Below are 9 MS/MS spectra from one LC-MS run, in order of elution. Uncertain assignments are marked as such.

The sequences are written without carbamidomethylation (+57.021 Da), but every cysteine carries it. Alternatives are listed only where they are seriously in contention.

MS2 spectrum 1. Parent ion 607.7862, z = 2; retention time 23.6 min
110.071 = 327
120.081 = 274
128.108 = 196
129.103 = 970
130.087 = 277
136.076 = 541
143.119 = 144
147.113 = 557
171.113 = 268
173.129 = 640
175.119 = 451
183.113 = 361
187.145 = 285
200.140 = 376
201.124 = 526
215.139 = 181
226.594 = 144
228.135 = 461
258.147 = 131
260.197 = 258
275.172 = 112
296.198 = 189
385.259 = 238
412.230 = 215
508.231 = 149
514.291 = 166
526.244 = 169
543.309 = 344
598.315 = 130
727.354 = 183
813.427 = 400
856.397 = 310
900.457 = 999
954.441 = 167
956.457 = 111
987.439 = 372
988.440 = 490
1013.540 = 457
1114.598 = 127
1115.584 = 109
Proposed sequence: GGIMEEWHQK
Posterior probability: 0.99
Formula: C53H79N15O16S
What each peak is: 110.071 (imm H) | 129.103 (y1-H2O) | 130.087 (y1-NH3) | 147.113 (y1) | 200.140 (a3) | 228.135 (b3) | 258.147 (y2-NH3) | 275.172 (y2) | 412.230 (y3) | 598.315 (y4) | 727.354 (y5) | 856.397 (y6) | 987.439 (y7)

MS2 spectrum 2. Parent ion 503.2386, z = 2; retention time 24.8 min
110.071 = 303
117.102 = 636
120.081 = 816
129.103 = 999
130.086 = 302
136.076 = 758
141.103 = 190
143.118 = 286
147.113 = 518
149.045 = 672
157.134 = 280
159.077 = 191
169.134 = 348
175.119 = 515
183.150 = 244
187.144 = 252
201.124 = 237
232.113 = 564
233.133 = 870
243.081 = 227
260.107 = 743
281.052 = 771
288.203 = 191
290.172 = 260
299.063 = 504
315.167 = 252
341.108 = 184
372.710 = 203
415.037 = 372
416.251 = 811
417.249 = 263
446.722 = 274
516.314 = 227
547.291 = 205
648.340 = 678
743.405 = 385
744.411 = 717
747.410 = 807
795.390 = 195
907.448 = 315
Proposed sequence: EDNMVEIR
Posterior probability: 0.90
Formula: C40H68N12O16S
What each peak is: 175.119 (y1) | 288.203 (y2) | 341.108 (b3-H2O) | 417.249 (y3) | 516.314 (y4)

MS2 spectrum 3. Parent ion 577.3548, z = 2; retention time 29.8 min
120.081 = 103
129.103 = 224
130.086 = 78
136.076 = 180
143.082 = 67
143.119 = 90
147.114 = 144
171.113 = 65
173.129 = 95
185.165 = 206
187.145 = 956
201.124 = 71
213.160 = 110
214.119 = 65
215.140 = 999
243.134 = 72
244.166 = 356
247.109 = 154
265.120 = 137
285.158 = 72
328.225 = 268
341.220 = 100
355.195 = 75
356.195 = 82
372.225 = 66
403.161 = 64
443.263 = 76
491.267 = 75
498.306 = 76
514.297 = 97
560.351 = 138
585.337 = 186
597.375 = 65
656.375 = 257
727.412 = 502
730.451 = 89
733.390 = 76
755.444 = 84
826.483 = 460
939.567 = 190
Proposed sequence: TLIVAAAAAQPK
Posterior probability: 0.99
Formula: C52H92N14O15
What each peak is: 129.103 (y1-H2O) | 130.086 (y1-NH3) | 143.082 (AA internal) | 143.119 (VA-CO internal) | 147.114 (y1) | 171.113 (VA internal) | 185.165 (IV-CO internal) | 187.145 (a2) | 213.160 (IV internal) | 214.119 (AAA internal) | 215.140 (b2) | 244.166 (y2) | 285.158 (AAAA internal) | 328.225 (b3) | 355.195 (y3-NH3) | 372.225 (y3) | 443.263 (y4) | 514.297 (y5) | 585.337 (y6) | 656.375 (y7) | 727.412 (y8) | 826.483 (y9) | 939.567 (y10)

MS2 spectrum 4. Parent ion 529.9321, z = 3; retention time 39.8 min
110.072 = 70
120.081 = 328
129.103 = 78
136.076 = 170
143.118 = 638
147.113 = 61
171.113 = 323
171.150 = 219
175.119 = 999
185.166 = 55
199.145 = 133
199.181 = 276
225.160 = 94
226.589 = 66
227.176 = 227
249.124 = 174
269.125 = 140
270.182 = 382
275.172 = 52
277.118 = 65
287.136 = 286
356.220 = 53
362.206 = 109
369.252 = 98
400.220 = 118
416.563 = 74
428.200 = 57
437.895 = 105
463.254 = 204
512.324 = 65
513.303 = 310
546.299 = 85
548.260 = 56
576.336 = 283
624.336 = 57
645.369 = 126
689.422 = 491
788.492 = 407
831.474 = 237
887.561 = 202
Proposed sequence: FEPCGLIQLHAM(ox)R
Posterior probability: 0.50
What each peak is: 110.072 (imm H) | 120.081 (imm F) | 175.119 (y1) | 249.124 (a2) | 277.118 (b2) | 437.895 (y11³⁺)
Likely also present: GIVVLITSQK, charge 2, m/z 529.33; its peaks: 147.113 (y1) | 171.113 (b2) | 270.182 (b3) | 275.172 (y2) | 362.206 (y3) | 369.252 (b4) | 463.254 (y4) | 576.336 (y5) | 689.422 (y6) | 788.492 (y7) | 887.561 (y8)

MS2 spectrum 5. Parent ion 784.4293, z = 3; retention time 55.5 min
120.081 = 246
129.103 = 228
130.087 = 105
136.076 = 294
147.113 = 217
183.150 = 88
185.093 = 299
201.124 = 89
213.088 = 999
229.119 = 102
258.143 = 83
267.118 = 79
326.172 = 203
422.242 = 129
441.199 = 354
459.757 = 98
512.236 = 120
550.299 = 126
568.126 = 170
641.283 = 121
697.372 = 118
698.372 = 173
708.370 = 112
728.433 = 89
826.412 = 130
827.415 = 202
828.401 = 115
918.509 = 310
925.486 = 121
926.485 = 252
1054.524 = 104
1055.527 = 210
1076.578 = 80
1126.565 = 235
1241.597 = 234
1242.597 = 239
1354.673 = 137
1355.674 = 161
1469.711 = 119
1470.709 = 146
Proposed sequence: KSATVQIVIDGYSAPLTAGNFAK
Posterior probability: 0.60
What each peak is: 120.081 (imm F) | 129.103 (y1-H2O) | 130.087 (y1-NH3) | 136.076 (imm Y) | 147.113 (y1) | 201.124 (y2-NH3) | 459.757 (y9²⁺) | 708.370 (y7) | 728.433 (b7) | 918.509 (y9) | 1076.578 (y11)

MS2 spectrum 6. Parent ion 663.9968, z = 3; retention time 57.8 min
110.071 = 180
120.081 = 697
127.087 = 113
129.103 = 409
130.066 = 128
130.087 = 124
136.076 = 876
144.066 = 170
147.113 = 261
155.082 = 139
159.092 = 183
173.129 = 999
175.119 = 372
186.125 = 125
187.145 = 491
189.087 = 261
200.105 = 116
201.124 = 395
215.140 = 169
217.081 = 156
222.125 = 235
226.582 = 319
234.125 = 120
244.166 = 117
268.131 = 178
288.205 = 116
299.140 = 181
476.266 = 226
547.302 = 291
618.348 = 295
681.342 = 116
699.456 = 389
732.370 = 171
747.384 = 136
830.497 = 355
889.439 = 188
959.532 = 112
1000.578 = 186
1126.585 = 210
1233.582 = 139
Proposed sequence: TIENCVENAEMGQLLIR
Posterior probability: 0.90
Formula: C82H140N24O29S2
What each peak is: 175.119 (y1) | 187.145 (a2) | 215.140 (b2) | 288.205 (y2) | 699.456 (y6) | 830.497 (y7) | 959.532 (y8)

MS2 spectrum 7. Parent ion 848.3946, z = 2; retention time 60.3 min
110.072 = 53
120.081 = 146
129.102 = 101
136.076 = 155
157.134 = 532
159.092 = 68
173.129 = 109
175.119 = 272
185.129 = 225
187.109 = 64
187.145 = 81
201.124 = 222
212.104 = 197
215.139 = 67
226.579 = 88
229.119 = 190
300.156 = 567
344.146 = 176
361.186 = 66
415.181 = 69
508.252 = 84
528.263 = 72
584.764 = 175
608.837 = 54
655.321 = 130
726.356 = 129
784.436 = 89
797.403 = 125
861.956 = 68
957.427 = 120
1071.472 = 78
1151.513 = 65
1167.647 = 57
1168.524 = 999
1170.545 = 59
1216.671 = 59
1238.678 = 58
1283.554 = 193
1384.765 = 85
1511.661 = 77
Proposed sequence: AIDLDPNCAAFFADR
Posterior probability: 0.99
Formula: C74H110N20O24S
What each peak is: 120.081 (imm F) | 157.134 (a2) | 175.119 (y1) | 185.129 (b2) | 201.124 (ID-CO internal) | 212.104 (PN internal) | 229.119 (ID internal) | 300.156 (b3) | 344.146 (DLD internal) | 361.186 (y3) | 508.252 (y4) | 528.263 (b5) | 584.764 (y10²⁺) | 655.321 (y5) | 726.356 (y6) | 797.403 (y7) | 957.427 (y8) | 1071.472 (y9) | 1168.524 (y10) | 1283.554 (y11) | 1511.661 (y13)

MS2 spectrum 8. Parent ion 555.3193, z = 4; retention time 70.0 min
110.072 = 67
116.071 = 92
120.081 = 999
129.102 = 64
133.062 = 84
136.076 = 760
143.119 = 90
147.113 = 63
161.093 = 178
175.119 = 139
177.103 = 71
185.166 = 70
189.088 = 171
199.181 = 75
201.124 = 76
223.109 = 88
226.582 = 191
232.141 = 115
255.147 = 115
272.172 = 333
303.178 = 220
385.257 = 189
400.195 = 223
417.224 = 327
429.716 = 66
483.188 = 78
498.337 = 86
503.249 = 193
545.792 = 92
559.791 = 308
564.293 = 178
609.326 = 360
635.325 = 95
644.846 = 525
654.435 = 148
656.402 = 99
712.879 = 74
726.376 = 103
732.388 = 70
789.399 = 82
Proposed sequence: VVQHEAGHFLVAYLVGILPR
Posterior probability: 0.99
Formula: C105H164N28O25
What each peak is: 110.072 (imm H) | 120.081 (imm F) | 136.076 (imm Y) | 175.119 (y1) | 255.147 (y2-NH3) | 272.172 (y2) | 385.257 (y3) | 429.716 (b8²⁺) | 498.337 (y4) | 503.249 (b9²⁺) | 559.791 (b10²⁺) | 609.326 (b11²⁺) | 644.846 (b12²⁺) | 654.435 (y6) | 726.376 (b13²⁺)

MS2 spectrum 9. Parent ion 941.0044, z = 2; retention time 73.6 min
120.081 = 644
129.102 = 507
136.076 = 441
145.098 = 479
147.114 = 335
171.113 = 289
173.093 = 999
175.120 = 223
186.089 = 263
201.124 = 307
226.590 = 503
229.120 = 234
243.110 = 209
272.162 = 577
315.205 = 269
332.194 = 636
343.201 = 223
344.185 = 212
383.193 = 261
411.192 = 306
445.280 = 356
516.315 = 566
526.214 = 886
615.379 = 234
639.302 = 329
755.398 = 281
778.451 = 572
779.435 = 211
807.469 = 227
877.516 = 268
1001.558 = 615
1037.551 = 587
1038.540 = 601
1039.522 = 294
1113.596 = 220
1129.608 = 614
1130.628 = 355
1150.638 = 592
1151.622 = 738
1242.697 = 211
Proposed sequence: (pyro)-QDAIDLLQGHYIVAVSR
Posterior probability: 0.90
Formula: C84H133N23O26
What each peak is: 136.076 (imm Y) | 175.120 (y1) | 383.193 (a4) | 411.192 (b4) | 526.214 (b5) | 639.302 (b6) | 807.469 (y7) | 1001.558 (y9) | 1129.608 (y10) | 1242.697 (y11)

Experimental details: Source species: Arabidopsis thaliana. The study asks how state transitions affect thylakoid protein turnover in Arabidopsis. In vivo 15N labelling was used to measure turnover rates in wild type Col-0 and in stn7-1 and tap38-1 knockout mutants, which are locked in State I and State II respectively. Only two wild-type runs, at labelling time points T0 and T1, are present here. Digest: trypsin. Spectra from Orbitrap Exploris 240, fragmentation method HCD.